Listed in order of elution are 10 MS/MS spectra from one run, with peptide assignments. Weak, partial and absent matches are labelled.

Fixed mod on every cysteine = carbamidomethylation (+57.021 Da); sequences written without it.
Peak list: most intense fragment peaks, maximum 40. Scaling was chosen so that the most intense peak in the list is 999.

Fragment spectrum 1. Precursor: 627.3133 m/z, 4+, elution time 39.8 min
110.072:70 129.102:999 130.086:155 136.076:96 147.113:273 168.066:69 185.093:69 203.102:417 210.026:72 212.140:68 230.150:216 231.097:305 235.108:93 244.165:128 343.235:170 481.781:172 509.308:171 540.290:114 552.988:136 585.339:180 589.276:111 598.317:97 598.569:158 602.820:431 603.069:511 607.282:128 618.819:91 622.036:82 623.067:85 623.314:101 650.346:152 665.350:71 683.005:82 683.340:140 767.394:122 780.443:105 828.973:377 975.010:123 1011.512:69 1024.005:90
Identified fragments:
147.113: y1 +K
343.235: y3 +PV
607.282: y5 +PS(ph)
589.276: y10^2+
1024.005: y18^2+
683.005: y18^3+
231.097: b2 +TE
665.350: b12^2+
129.102: y1-H2O
130.086: y1-NH3
509.308: y5-H3PO4
540.290: y10-H3PO4^2+
975.010: y18-H3PO4^2+
203.102: a2
602.820: precursor-H3PO4^4+
185.093: PS internal
212.140: TK-H2O internal
230.150: TK internal
603.069: precursor-H3PO4^4+ isotope
683.340: y18^3+ isotope
Suggested sequence: TETKPSVTEKEVPSKEEPS(ph)PVK
ID confidence: 85%

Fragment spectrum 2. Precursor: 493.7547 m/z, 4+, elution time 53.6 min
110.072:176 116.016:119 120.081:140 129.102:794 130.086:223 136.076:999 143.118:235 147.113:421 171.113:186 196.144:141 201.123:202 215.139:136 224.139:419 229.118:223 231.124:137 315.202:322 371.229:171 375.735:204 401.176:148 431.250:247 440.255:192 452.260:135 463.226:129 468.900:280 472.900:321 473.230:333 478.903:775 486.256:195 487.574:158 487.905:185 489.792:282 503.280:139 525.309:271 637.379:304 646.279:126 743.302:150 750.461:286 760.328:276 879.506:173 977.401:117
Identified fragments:
147.113: y1 +K
315.202: y3 +PA
452.260: y4 +H
637.379: y6 +GK
750.461: y7 +L
375.735: y7^2+
879.506: y8 +E
440.255: y8^2+
489.792: y9^2+ +V
525.309: y10^2+ +A
371.229: b3 +KLE
486.256: b4 +N(deam)
760.328: b6 +CN
129.102: y1-H2O
130.086: y1-NH3
201.123: y2-NH3
431.250: y8-H2O^2+
743.302: b6-NH3
977.401: b8-NH3
143.118: AV-CO internal
171.113: AV internal
229.118: VE internal
110.072: imm H
136.076: imm Y
Suggested sequence: KLEN(deam)CNYAVELGKHPAK
ID confidence: 95%

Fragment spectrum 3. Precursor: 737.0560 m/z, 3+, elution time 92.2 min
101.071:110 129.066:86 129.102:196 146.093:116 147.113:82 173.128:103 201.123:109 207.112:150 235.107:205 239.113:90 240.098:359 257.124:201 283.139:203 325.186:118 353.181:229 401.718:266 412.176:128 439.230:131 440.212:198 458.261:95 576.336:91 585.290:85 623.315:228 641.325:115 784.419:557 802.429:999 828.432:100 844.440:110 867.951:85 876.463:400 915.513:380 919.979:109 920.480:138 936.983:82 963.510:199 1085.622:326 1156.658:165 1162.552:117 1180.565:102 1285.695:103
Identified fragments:
147.113: y1 +K
576.336: y5
802.429: y7 +PE
401.718: y7^2+
915.513: y8 +L
458.261: y8^2+
1085.622: y10 +GI
1156.658: y11 +A
1285.695: y12 +E
784.419: y15^2+ +PGQ
876.463: y17^2+ +PS
919.979: y18^2+ +S
257.124: b2 +QQ
641.325: b6
1180.565: b12
129.102: y1-H2O
201.123: y2-NH3
867.951: y17-NH3^2+
239.113: b2-H2O
240.098: b2-NH3
353.181: b3-NH3
439.230: b4-H2O
440.212: b4-NH3
623.315: b6-H2O
1162.552: b12-H2O
101.071: a1
129.066: AG internal
283.139: PGQ internal
585.290: PETEK internal
920.480: y18^2+ isotope
Suggested sequence: QQLSPSPGQEAGILPETEKAK via the M+1 peak
ID confidence: 99%

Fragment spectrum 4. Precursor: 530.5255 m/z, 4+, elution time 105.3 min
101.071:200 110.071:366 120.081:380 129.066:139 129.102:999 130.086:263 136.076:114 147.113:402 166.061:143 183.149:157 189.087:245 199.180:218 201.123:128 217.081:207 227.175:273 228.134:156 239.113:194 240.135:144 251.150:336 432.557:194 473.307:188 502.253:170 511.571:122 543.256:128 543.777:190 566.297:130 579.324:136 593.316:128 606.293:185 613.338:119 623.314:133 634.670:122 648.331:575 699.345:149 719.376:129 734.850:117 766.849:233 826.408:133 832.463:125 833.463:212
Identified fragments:
147.113: y1 +K
543.256: y8^2+
648.331: y10^2+ +PL
432.557: y10^3+
623.314: y15^3+
251.150: b2 +LH
566.297: b5 +SEV
129.102: y1-H2O
130.086: y1-NH3
110.071: imm H
120.081: imm F
Suggested sequence: LHSEVEKPLMNFRENFK via the M+1 peak
ID confidence: 80%

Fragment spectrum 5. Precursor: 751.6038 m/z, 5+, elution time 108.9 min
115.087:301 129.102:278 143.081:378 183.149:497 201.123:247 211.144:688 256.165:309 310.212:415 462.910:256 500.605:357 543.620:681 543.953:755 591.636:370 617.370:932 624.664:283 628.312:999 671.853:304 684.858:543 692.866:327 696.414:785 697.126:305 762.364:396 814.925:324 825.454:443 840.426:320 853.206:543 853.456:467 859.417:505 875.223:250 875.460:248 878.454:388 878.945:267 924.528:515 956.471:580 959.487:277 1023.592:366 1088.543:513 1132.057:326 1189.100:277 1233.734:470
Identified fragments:
696.414: y7
825.454: y8 +E
924.528: y9 +V
1023.592: y10 +V
1233.734: y12 +PI
617.370: y12^2+
143.081: b2 +AA
256.165: b3 +L
129.102: y1-H2O
201.123: y2-NH3
115.087: a2
310.212: PLV internal
Suggested sequence: AALSPVQEHETGRRSSSGEAGTPLVPIVVEPARPGAK via the M+3 peak
ID confidence: 60%

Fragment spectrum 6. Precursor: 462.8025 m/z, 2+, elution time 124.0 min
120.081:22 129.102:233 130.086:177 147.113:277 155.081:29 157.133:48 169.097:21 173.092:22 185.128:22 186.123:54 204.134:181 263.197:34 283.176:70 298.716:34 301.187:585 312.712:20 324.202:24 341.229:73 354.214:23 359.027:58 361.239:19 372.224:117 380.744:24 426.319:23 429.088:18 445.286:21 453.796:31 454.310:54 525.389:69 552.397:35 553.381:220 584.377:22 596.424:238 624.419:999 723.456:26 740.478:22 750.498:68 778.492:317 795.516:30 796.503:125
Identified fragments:
147.113: y1 +K
204.134: y2 +G
301.187: y3 +P
372.224: y4 +A
584.377: y6 +IV
740.478: y7 +R
185.128: b2 +AL
341.229: b3 +R
454.310: b4 +I
553.381: b5 +V
624.419: b6 +A
312.712: b6^2+
361.239: b7^2+ +P
778.492: b8 +G
129.102: y1-H2O
130.086: y1-NH3
186.123: y2-H2O
283.176: y3-H2O
354.214: y4-H2O
723.456: y7-NH3
324.202: b3-NH3
380.744: b8-H2O^2+
157.133: a2
426.319: a4
525.389: a5
596.424: a6
750.498: a8
453.796: precursor-H2O^2+
155.081: PG internal
169.097: AP internal
Suggested sequence: ALRIVAPGK
ID confidence: 99%

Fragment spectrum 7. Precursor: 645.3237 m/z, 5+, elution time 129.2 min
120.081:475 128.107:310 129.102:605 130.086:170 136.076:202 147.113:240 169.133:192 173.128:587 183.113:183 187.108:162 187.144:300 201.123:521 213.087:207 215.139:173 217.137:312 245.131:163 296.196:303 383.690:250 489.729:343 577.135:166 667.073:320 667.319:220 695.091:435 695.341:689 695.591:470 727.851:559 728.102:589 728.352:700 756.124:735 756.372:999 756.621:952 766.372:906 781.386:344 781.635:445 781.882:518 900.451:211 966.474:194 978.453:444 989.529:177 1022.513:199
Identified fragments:
147.113: y1 +K
766.372: y7
383.690: y7^2+
978.453: y9 +PD
489.729: y9^2+
201.123: b2 +VT
129.102: y1-H2O
130.086: y1-NH3
183.113: b2-H2O
296.196: b3-H2O
173.128: a2
120.081: imm F
Suggested sequence: VTLMLMDQGSSRRHLGDAFKPDPNSSSFK via the M+1 peak
ID confidence: 60%

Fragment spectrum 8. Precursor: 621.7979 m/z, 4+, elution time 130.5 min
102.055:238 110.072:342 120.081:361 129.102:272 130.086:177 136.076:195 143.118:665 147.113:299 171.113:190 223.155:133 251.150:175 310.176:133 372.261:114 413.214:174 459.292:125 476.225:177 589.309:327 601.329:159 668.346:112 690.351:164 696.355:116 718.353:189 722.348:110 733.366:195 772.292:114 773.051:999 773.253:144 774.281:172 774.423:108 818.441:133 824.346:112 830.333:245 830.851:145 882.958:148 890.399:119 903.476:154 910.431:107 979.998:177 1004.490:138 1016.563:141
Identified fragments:
147.113: y1 +K
372.261: y3 +PK
459.292: y4 +S
903.476: y8
1016.563: y9 +L
668.346: y12^2+ +STM
476.225: b4
589.309: b5 +L
718.353: b6 +E
890.399: b8 +GD
129.102: y1-H2O
130.086: y1-NH3
102.055: imm E
120.081: imm F
Suggested sequence: DRFGLEGDEESTMLEESVSPKK via the M+1 peak
ID confidence: 99%

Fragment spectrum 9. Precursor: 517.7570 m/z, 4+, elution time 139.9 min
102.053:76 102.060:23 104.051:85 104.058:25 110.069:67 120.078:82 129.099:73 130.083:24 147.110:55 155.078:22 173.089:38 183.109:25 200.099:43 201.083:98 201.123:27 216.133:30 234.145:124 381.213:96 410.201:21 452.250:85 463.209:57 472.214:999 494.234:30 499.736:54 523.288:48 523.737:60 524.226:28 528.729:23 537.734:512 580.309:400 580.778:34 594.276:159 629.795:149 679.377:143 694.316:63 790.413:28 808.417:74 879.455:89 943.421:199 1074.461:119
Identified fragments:
234.145: y2 +SK
381.213: y3 +F
452.250: y4 +A
523.288: y5 +A
580.309: y6 +G
679.377: y7 +V
808.417: y8 +E
879.455: y9 +A
943.421: b9
472.214: b9^2+
1074.461: b10 +M
537.734: b10^2+
594.276: b11^2+ +I
629.795: b12^2+ +A
694.316: b13^2+ +E
463.209: b13^3+
216.133: y2-H2O
790.413: y8-H2O
528.729: b10-H2O^2+
104.051: imm M
110.069: imm H
Suggested sequence: HGRSTTTSDMIAEVGAAFSK via the M+2 peak
ID confidence: 99%

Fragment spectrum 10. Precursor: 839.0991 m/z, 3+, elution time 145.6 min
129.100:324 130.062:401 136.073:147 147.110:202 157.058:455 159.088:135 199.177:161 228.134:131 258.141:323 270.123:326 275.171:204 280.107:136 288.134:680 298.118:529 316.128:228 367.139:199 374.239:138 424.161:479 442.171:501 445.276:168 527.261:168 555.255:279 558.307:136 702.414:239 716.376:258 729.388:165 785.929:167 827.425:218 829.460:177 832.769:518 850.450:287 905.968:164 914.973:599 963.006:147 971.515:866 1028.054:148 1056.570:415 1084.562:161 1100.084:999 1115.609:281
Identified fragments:
275.171: y2 +QK
374.239: y3 +V
445.276: y4 +A
702.414: y6 +KE
1115.609: y10
558.307: y10^2+
729.388: y13^2+ +ARN(deam)
785.929: y14^2+ +L
850.450: y15^2+ +E
914.973: y16^2+ +E
971.515: y17^2+ +L
1028.054: y18^2+ +L
1056.570: y19^2+ +G
1100.084: y20^2+ +S
316.128: b2 +EW
905.968: y16-H2O^2+
963.006: y17-NH3^2+
298.118: b2-H2O
442.171: b4-H2O
555.255: b5-H2O
288.134: a2
832.769: precursor-H2O^3+
228.134: VQ internal
Suggested sequence: EWSGLLEELARN(deam)GQIDKEAVQK via the M+1 peak
ID confidence: 90%

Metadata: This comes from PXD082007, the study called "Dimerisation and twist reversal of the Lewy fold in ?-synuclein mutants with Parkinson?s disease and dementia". The biological source of the sample is Homo sapiens. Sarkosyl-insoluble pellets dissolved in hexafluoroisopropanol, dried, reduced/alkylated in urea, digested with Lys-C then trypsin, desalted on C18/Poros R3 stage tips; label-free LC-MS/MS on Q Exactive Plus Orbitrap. Sample conditions: material: brain; extract: sarkosyl-insoluble fraction; clinical group: Parkinson's disease; method: label-free LC-MS/MS, Q Exactive Plus. The sample was digested using trypsin. The fragments were produced by HCD.